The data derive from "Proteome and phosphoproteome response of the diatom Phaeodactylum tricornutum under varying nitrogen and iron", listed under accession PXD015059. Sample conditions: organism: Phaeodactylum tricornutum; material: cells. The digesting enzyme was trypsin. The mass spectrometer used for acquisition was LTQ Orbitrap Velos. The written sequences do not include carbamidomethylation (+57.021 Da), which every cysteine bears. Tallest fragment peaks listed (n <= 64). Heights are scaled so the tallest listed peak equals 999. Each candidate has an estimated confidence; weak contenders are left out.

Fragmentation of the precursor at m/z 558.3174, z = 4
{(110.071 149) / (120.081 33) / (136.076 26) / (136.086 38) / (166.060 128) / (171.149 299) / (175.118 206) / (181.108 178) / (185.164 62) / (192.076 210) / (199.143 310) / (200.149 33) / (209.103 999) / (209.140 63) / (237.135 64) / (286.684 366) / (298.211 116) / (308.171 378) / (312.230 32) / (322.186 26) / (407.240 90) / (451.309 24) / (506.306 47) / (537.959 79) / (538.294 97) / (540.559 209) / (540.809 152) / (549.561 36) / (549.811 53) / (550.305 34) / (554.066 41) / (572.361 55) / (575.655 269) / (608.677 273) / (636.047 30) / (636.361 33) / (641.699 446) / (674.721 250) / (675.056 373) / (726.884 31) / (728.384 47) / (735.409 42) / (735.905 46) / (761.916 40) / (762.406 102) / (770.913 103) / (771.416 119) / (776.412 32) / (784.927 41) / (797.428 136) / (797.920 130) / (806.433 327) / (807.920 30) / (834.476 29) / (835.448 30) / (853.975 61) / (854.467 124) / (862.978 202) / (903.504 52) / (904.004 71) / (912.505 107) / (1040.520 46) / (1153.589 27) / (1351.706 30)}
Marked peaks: 110.07 imm(H); 171.15 int VV-CO; 175.12 y1; 181.11 a2; 199.14 int VV; 209.10 b2; 209.14 int HV-CO; 237.14 int HV; 286.68 y5 2+; 298.21 int VVV; 308.17 b3; 312.23 int VVI; 407.24 b4; 506.31 b5; 537.96 y15 3+; 538.29 y15 3+ isotope; 540.56 y20 4+; 540.81 y20 4+ isotope; 554.07 prec-NH3 4+; 572.36 y5; 575.66 y16 3+; 608.68 y17 3+; 641.70 y18 3+; 674.72 y19 3+; 675.06 y19 3+ isotope; 726.88 y13-NH3 2+; 761.92 y14-H2O 2+; 762.41 y14-NH3 2+; 770.91 y14 2+; 771.42 y14 2+ isotope; 797.43 y15-H2O 2+; 797.92 y15-NH3 2+; 806.43 y15 2+; 853.98 y16-H2O 2+; 854.47 y16-NH3 2+; 862.98 y16 2+; 903.50 y17-H2O 2+; 904.00 y17-NH3 2+; 912.51 y17 2+; 1351.71 y12-NH3
Candidates:
  AHVVVIAATNRPNSIDGALRR	firm
Mass error: -2.2 ppm; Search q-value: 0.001; Neutral mass: 2229.240 Da